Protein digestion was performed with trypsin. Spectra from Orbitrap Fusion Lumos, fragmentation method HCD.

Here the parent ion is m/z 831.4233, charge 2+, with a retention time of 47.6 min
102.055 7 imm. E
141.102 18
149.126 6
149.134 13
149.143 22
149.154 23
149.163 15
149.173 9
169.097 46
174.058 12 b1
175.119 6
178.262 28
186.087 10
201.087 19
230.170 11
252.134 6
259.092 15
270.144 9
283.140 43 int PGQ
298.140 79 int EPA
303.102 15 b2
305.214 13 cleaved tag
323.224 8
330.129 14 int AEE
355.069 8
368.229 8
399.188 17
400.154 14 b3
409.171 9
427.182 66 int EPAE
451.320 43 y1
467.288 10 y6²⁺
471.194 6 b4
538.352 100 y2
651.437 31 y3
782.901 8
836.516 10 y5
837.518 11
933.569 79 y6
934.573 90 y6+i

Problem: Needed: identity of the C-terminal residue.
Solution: That is lysine (K).

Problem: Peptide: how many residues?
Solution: Number of residues: 12.

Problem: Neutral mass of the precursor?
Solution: M = (m/z − 1.00728) × 2 = 1660.832 Da.

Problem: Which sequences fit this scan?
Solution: [Acetyl]-MEPAEEPGQISK[TMTpro] [99%]

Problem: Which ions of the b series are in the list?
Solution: b1, b2, b3 and b4.